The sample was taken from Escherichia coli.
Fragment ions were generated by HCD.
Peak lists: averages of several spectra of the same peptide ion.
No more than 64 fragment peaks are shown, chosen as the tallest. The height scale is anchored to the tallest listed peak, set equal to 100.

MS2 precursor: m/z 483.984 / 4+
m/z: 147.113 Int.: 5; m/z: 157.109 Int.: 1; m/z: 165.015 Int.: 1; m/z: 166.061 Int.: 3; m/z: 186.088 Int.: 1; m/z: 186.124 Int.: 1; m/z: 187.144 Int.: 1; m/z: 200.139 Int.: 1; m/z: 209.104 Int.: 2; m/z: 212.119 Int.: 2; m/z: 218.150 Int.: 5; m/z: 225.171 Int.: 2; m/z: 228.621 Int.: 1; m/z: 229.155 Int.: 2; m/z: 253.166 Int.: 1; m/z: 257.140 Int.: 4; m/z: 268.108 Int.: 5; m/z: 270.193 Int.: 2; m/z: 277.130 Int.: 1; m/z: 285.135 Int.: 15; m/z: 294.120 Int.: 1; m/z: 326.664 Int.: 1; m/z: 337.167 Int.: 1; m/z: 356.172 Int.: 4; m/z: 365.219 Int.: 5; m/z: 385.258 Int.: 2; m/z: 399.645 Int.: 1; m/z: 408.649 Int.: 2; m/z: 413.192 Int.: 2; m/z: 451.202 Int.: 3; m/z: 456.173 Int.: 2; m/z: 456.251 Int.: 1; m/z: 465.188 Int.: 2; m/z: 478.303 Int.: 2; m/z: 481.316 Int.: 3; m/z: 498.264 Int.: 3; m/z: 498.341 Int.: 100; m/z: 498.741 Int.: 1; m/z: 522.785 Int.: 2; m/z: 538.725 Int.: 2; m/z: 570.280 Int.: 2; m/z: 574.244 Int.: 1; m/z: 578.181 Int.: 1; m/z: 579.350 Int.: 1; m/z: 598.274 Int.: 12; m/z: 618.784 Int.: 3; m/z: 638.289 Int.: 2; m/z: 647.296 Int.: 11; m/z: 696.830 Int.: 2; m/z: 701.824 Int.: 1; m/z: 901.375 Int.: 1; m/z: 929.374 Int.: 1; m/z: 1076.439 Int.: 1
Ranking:
1. FHAGANVGC(diox)GRDHTLFAK (very strong)
Modifications: dioxidation on C9
Formula: C83H125N27O25S
Monoisotopic mass: 1931.9061 Da
Cleavages seen: 10 of 17
From protein: Large ribosomal subunit protein bL27 (rpmA, P0A7L8)
Position in protein: 45-62
Organism: Escherichia coli
Peak labels: 285.135 [b2]; 598.274 [b6]; 365.219 [y3]; 218.150 [y2]; 147.113 [y1]; 356.172 [b3]; 257.140 [a2]; 465.188 [b10-17(2+)]; 413.192 [b4]; 478.303 [y4]; 522.785 [y9(2+)]; 570.280 [a6]; 200.139 [y2-18]; 579.350 [y5]; 337.167 [int. HAGA]